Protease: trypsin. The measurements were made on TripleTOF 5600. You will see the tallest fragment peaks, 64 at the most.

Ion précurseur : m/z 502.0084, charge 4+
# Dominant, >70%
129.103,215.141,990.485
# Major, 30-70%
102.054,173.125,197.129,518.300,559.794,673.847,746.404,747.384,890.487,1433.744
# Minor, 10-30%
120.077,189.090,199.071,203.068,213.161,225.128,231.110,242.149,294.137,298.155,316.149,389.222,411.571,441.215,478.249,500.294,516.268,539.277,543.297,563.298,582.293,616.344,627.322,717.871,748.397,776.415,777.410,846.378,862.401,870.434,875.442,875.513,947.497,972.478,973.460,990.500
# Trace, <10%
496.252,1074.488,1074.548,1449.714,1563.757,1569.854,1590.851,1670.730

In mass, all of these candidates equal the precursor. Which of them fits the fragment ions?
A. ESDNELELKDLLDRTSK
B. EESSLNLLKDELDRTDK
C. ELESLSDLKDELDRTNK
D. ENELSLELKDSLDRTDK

Choose C, ELESLSDLKDELDRTNK. Matched b and y ions per candidate: 1 for A, 0 for B, 10 for C and 1 for D.

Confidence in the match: 99%
Assigned peaks: 102.05 a1, 129.10 y1-H2O, 203.07 internal-SD, 215.14 a2, 225.13 b2-H2O, 316.15 internal-LSD, 500.29 y4-H2O, 516.27 y13+++, 518.30 y4, 559.79 y9++, 582.29 b15+++, 616.34 y10++, 673.85 y11++, 746.40 y6, 875.44 y7, 972.48 y8-H2O, 973.46 y8-NH3, 990.49 y8, 1433.74 y12